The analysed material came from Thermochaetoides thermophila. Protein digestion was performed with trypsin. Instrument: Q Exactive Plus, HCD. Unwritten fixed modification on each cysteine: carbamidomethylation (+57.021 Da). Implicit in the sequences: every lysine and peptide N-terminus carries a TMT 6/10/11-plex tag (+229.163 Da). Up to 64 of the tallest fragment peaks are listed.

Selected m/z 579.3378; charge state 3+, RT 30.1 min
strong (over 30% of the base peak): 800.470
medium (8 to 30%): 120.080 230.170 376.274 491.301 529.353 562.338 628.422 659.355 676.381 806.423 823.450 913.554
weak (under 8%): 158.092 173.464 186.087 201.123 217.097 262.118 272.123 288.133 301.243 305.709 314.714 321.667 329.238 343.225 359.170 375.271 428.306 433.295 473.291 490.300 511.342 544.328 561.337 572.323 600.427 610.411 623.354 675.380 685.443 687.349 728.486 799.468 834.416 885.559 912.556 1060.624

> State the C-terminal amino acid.
K = lysine.

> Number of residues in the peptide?
12 residues long.

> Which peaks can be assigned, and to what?
y1 = 376.27, y2 = 491.30, y3 = 562.34, y4 = 676.38, y5 = 823.45, b1 = 329.24, b2 = 428.31, b3 = 529.35, b4 = 628.42, b5 = 685.44, b6 = 800.47, b7 = 913.55, b8 = 1060.62, y2-18 = 473.29, y3-18 = 544.33, y4-17 = 659.36, y5-17 = 806.42, b3-18 = 511.34, b4-18 = 610.41, a1 = 301.24, a4 = 600.43, a7 = 885.56, internal NA-28 = 158.09, internal NA = 186.09, internal VT = 201.12, internal FN = 262.12, internal VGD = 272.12, imm. F = 120.08, whole tag = 230.17

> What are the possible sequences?
#1 VVTVGDIFNADK 0.99